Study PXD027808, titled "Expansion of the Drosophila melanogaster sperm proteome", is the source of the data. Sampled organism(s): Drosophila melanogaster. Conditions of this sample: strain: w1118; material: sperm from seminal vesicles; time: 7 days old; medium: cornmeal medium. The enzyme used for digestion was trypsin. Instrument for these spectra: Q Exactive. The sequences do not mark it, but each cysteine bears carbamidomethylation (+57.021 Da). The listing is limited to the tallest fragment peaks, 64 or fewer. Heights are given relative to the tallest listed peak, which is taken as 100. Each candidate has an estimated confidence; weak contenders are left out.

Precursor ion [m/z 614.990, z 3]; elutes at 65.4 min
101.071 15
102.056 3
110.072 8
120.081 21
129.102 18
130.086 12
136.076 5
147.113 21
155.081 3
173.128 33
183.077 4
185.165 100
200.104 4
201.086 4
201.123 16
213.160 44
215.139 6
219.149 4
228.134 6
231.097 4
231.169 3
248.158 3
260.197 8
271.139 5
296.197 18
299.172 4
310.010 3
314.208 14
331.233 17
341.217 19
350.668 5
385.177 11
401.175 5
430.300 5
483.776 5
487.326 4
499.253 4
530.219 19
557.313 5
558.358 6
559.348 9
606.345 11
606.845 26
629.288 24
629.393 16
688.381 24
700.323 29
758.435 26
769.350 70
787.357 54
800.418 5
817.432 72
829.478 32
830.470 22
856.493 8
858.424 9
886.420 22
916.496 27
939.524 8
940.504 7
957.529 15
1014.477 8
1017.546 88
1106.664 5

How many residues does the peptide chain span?
Length: 17 residues.

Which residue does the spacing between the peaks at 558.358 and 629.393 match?
Gap of 71.035 observed, consistent with residue mass 71.037 for alanine (A).

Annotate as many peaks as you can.
147.113 [y1 +K]; 260.197 [y2 +L]; 487.326 [y4 +QV]; 558.358 [y5 +A]; 629.393 [y6 +A]; 758.435 [y7 +E]; 829.478 [y8 +A]; 957.529 [y9 +Q]; 401.175 [b3 +RDE]; 530.219 [b4 +E]; 629.288 [b5 +V]; 700.323 [b6 +A]; 350.668 [b6++]; 787.357 [b7 +S]; 886.420 [b8 +V]; 1014.477 [b9 +Q]; 129.102 [y1-H2O]; 130.086 [y1-NH3]; 939.524 [y9-H2O]; 940.504 [y9-NH3]; 769.350 [b7-H2O]; 385.177 [b7-H2O++]; 858.424 [a8]; 271.139 [int. AAQ]; 299.172 [int. VQA]; 341.217 [int. QVL]; 101.071 [imm. Q]; 102.056 [imm. E]

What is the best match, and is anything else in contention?
RDEEVASVQAEAAQVLK [0.99]

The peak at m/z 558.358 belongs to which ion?
m/z 558.358 is labelled y5, which refers to the last 5 residues (AQVLK), charge 1+.

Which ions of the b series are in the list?
b3, b4, b5, b6, b7, b8 and b9.

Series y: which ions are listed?
y1, y2, y4, y5, y6, y7, y8 and y9.

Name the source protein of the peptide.
Dynein heavy chain at 62B (Dhc62B, Q7KVA7), residues 2583 to 2599.